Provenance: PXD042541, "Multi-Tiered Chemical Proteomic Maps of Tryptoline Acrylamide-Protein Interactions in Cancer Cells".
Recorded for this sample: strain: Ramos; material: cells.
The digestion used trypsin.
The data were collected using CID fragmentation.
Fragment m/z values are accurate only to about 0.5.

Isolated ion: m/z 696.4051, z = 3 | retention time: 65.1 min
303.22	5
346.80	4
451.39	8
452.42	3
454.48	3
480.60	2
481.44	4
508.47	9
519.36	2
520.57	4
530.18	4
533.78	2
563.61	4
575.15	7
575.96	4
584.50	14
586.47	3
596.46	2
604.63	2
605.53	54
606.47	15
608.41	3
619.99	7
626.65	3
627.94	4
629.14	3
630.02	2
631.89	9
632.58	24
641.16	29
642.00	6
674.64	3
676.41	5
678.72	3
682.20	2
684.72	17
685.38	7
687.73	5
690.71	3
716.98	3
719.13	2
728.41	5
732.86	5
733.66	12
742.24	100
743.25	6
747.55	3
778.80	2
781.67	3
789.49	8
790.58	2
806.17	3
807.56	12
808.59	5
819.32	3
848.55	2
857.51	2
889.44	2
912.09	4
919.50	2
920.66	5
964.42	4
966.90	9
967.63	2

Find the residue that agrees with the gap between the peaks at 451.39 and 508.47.
The observed gap, 57.08, agrees with the residue mass of glycine (G), 57.02.

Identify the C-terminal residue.
That is lysine (K).

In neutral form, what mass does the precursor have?
(m/z − 1.00728) × 3 = 2086.193 Da.

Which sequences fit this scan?
TK(tmtpro)EVYELLDSPGK(tmtpro) 98%

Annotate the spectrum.
451.39,y1
508.47,y2
584.50,b7(2+)
605.53,y3
606.47,y3 M+1
631.89,b8-H2O(2+)
641.16,b8(2+)
742.24,b10(2+)
807.56,y5
808.59,y5 M+1
920.66,y6

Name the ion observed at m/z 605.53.
The signal at m/z 605.53 is annotated y3: the last 3 residues (PGK), charge 1+.